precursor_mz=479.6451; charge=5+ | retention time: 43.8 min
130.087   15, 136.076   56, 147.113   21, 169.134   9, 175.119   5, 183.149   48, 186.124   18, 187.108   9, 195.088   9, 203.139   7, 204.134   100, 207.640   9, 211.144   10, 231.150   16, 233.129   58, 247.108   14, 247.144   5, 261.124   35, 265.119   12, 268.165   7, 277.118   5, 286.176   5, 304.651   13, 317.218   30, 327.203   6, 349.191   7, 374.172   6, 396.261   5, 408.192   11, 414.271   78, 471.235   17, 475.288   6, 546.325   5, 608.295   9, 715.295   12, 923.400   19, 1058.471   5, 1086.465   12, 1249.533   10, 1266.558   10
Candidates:
1. HGYLHAEDYYKPYFPVPIGK (confidence 0.99)
Molecular formula: C117H160N26O29; Monoisotopic mass: 2393.1845 Da; Mass error: +1.9 ppm; Cleavages seen: 10 of 19; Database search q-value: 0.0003; Protein: Complement factor H (CFH, F7E3H8); Residues: 340-359; Organism: Equus caballus; Neutral mass: 2393.189 Da
Peaks accounted for: 130.09: y1-NH3; 136.08: imm. Y; 147.11: y1; 183.15: internal-PI-CO; 186.12: y2-H2O; 187.11: y2-NH3; 195.09: b2; 204.13: y2; 207.64: y4^2; 211.14: internal-PI; 233.13: internal-PY-CO; 261.12: internal-PY; 268.17: internal-PIG; 304.65: b5^2; 317.22: y3; 396.26: y4-H2O; 408.19: internal-PYF; 414.27: y4; 471.24: b4; 608.30: b5; 923.40: b8; 1058.47: a9; 1086.47: b9; 1249.53: b10

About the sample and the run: Taxonomy: Equus caballus. Experimental condition: material: synovial fluid; health: healthy; collection: post mortem, abattoir; extract: ProteoMiner low-abundance protein enrichment, on-bead tryptic digest. Protease: trypsin. The instrument in this experiment was Q Exactive.